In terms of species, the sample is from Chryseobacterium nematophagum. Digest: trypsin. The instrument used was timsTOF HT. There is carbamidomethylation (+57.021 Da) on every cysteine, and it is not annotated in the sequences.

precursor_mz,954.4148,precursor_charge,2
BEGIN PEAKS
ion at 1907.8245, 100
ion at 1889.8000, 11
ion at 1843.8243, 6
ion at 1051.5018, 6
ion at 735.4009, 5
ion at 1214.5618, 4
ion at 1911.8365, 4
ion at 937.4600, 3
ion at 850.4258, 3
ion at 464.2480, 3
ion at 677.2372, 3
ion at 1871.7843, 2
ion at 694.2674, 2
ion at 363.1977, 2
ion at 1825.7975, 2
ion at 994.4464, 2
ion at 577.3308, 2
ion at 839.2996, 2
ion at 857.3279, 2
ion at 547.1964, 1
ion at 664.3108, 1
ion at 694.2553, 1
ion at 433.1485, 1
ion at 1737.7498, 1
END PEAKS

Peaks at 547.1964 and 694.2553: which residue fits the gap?
Between the peaks lies a gap of 147.0589, matching phenylalanine (F), for which the residue mass is 147.0684.

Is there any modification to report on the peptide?
Yes. The peptide carries the following: oxidation on M1.

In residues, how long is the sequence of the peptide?
The peptide has 18 residues.

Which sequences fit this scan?
M[Oxidation]GGGNNFYNSDGTLTSTR (99%)

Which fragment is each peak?
363.1977 (y3) | 464.2480 (y4) | 577.3308 (y5) | 735.4009 (y7) | 850.4258 (y8) | 937.4600 (y9) | 1051.5018 (y10) | 1214.5618 (y11) | 433.1485 (b5) | 547.1964 (b6) | 694.2553 (b7) | 857.3279 (b8) | 677.2372 (b7-NH3) | 839.2996 (b8-H2O) | 1907.8245 (precursor)

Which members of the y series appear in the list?
y3, y4, y5, y7, y8, y9, y10 and y11.

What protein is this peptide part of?
Uncharacterized protein (D1632_03640, A0A3M7LEC0), residues 110 to 127; it is shared, with other genes numbering 1.

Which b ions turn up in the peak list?
b5, b6, b7 and b8.